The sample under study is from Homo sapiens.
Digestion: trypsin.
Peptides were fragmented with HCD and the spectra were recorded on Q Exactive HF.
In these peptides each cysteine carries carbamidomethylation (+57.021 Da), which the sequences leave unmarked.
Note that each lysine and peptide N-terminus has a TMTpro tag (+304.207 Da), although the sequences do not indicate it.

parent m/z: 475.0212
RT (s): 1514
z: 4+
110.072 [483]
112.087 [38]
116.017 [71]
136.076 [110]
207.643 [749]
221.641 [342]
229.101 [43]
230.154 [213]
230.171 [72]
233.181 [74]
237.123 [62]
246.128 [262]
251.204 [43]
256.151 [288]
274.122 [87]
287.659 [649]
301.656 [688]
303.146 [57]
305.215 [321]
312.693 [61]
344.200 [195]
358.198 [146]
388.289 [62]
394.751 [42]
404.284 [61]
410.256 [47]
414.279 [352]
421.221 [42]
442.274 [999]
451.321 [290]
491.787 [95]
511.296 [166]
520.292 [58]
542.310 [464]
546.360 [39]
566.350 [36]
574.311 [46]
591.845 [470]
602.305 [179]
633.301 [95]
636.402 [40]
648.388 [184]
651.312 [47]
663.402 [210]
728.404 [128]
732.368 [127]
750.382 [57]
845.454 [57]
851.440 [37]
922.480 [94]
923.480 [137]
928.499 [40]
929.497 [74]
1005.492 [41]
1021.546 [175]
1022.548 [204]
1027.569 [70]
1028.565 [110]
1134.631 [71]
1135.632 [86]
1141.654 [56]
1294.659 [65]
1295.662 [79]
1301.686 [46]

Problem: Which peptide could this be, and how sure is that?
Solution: HCLVTYRPDK (0.99)

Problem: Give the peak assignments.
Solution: y1 at 451.321; y2 at 566.350; y3 at 663.402; y4^2 at 410.256; y5^2 at 491.787; y6^2 at 542.310; y7^2 at 591.845; y8^2 at 648.388; y9^2 at 728.404; b1 at 442.274; b1^2 at 221.641; b2 at 602.305; b2^2 at 301.656; b3^2 at 358.198; a1 at 414.279; a2 at 574.311; internal CL-CO at 246.128; internal CL at 274.122; internal TYR at 421.221; internal VTYR at 520.292; Imm-H at 110.072; Imm-R-NH3 at 112.087; Imm-Y at 136.076; whole tag at 305.215

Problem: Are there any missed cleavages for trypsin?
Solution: There are none.